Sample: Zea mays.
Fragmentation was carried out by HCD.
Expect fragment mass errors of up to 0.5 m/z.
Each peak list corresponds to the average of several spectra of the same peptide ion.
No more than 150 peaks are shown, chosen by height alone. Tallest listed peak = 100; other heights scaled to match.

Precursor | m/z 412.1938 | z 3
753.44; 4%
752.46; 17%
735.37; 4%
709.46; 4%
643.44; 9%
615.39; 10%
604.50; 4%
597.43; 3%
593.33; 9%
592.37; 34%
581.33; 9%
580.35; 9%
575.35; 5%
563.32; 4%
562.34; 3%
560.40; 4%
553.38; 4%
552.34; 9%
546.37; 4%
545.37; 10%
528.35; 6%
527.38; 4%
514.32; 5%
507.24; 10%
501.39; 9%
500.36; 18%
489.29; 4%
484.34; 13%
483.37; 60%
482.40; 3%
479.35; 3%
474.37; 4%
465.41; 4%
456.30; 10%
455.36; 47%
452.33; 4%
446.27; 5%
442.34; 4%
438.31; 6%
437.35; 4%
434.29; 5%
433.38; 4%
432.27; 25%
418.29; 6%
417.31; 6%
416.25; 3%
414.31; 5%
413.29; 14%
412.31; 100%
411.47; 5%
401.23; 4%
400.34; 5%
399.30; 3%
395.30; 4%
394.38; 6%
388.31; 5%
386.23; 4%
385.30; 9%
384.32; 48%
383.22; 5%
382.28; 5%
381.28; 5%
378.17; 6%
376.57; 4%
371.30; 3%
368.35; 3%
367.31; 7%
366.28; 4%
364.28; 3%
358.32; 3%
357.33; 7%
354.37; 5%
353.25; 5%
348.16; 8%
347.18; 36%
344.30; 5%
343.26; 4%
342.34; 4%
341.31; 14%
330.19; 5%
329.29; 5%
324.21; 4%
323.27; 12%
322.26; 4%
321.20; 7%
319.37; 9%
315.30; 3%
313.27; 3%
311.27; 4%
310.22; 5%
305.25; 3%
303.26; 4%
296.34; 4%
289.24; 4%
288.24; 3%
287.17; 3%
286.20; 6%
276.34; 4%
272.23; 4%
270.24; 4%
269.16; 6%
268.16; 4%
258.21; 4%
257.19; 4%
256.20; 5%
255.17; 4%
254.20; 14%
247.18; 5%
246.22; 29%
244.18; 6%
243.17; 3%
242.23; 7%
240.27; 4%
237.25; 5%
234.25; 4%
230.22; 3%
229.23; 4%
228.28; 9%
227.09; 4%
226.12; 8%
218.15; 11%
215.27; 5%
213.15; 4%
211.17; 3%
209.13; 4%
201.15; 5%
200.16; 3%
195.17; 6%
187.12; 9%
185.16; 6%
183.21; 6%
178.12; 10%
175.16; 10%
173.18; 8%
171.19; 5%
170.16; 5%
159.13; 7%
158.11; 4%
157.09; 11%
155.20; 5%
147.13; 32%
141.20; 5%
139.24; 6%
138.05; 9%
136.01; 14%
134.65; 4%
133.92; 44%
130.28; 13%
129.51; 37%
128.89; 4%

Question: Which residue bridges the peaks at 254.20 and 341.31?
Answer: Gap of 87.11 observed, consistent with residue mass 87.03 for serine (S).

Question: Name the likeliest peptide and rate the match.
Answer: RPSAAC[Carbamidomethyl]C[Carbamidomethyl]GEVK
Assignment confidence: almost certain
Alternative assignments: none found

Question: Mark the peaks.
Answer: 147.13: y1+; 228.28: y2-H2O+; 242.23: b5++; 246.22: y2+; 254.20: b2+; 323.27: b3-H2O+; 341.31: b3+; 357.33: y3-H2O+; 384.32: a4+; 432.27: y4+; 433.38: y4+ iso1; 483.37: b5+; 484.34: b5+ iso1; 592.37: y5+; 593.33: y5+ iso1; 643.44: b6+; 752.46: y6+; 753.44: y6+ iso1